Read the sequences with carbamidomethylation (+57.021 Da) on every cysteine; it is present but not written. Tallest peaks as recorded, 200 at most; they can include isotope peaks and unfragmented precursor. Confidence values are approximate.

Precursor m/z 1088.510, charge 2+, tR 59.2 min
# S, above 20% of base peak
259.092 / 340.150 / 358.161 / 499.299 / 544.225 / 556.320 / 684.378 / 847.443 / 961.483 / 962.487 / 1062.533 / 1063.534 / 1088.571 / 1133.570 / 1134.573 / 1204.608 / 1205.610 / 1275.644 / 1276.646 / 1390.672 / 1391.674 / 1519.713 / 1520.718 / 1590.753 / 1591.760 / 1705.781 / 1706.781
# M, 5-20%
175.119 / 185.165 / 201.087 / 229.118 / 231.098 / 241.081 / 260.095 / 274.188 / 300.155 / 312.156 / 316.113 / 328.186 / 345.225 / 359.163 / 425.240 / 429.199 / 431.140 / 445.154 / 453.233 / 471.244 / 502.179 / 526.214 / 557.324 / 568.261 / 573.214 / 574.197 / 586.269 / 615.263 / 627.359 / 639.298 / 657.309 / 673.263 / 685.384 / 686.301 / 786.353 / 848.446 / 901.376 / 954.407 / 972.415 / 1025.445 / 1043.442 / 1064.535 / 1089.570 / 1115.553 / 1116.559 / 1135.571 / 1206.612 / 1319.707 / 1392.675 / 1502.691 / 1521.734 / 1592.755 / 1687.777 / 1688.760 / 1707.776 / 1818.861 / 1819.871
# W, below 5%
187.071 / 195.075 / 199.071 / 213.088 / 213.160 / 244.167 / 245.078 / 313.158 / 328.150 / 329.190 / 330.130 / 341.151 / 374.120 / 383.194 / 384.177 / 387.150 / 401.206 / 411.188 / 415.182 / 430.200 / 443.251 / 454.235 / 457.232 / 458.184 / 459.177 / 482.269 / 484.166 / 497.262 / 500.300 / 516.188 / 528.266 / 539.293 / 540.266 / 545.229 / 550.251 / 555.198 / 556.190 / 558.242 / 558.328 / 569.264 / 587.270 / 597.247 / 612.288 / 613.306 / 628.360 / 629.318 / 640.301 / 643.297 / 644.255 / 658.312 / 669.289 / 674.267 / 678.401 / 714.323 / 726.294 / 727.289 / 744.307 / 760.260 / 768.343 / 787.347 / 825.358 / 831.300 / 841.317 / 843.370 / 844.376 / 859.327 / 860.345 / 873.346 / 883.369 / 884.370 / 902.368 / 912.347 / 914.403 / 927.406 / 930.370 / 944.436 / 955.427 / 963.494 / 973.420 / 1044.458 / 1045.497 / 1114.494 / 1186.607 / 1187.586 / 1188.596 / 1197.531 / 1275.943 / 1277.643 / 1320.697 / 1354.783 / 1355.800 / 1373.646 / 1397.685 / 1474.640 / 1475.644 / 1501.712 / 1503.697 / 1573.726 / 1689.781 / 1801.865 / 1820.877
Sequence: EEVIDAEDAAATNYGAGPGAVR
ID confidence: 99%
Calculated monoisotopic mass: 2175.0080 Da
Share of listed intensity explained: 85%
Backbone bonds with an ion: 19 of 21
Neutral mass: 2175.005 Da
Matched peaks:
175.119 → y(1)
274.188 → y(2)
345.225 → y(3)
499.299 → y(5)
556.320 → y(6)
627.359 → y(7)
684.378 → y(8)
847.443 → y(9)
961.483 → y(10)
1062.533 → y(11)
1133.570 → y(12)
1204.608 → y(13)
1275.644 → y(14)
1390.672 → y(15)
1519.713 → y(16)
1590.753 → y(17)
1705.781 → y(18)
1818.861 → y(19)
259.092 → b(2)
358.161 → b(3)
471.244 → b(4)
586.269 → b(5)
657.309 → b(6)
786.353 → b(7)
901.376 → b(8)
972.415 → b(9)
1114.494 → b(11)
482.269 → y(5)-NH3
539.293 → y(6)-NH3
1045.497 → y(11)-NH3
1115.553 → y(12)-H2O
1187.586 → y(13)-NH3
629.318 → y(14)-H2O²⁺
1373.646 → y(15)-NH3
1501.712 → y(16)-H2O
1502.691 → y(16)-NH3
1573.726 → y(17)-NH3
1687.777 → y(18)-H2O
241.081 → b(2)-H2O
340.150 → b(3)-H2O
453.233 → b(4)-H2O
568.261 → b(5)-H2O
639.298 → b(6)-H2O
768.343 → b(7)-H2O
883.369 → b(8)-H2O
954.407 → b(9)-H2O
1025.445 → b(10)-H2O
1197.531 → b(12)-H2O
1474.640 → b(14)-H2O
231.098 → a(2)
443.251 → a(4)
185.165 → int VI-CO
187.071 → int DA
201.087 → int AE
213.160 → int VI
229.118 → int EV
245.078 → int ED
300.155 → int IDA
316.113 → int DAE
328.186 → int VID
387.150 → int AEDA
429.199 → int IDAE
431.140 → int DAED
457.232 → int EVID
260.095 → b(2) M+1
329.190 → int VID M+1
341.151 → b(3)-H2O M+1
359.163 → b(3) M+1
430.200 → int IDAE M+1
454.235 → b(4)-H2O M+1
500.300 → y(5) M+1
557.324 → y(6) M+1
558.328 → y(6) M+2
569.264 → b(5)-H2O M+1
587.270 → b(5) M+1
628.360 → y(7) M+1
640.301 → b(6)-H2O M+1
658.312 → b(6) M+1
685.384 → y(8) M+1
848.446 → y(9) M+1
884.370 → b(8)-H2O M+1
962.487 → y(10) M+1
963.494 → y(10) M+2
973.420 → b(9) M+1
1063.534 → y(11) M+1
1064.535 → y(11) M+2
1116.559 → y(12)-H2O M+1
1134.573 → y(12) M+1
1135.571 → y(12) M+2
1188.596 → y(13)-NH3 M+1
1205.610 → y(13) M+1
1206.612 → y(13) M+2
1276.646 → y(14) M+1
1277.643 → y(14) M+2
1391.674 → y(15) M+1
1392.675 → y(15) M+2
1475.644 → b(14)-H2O M+1
1503.697 → y(16)-NH3 M+1
1520.718 → y(16) M+1
1591.760 → y(17) M+1
1592.755 → y(17) M+2
1706.781 → y(18) M+1
1707.776 → y(18) M+2
1819.871 → y(19) M+1
1820.877 → y(19) M+2

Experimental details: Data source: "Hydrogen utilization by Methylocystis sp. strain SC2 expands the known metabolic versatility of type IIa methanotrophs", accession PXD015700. The sample was taken from Methylocystis hydrogenophila. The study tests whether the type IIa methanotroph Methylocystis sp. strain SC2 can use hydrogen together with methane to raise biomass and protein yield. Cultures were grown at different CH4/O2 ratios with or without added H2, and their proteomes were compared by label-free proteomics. Sample conditions: strain: SC2; material: cells. Protease used: trypsin. Acquisition was done on Q Exactive.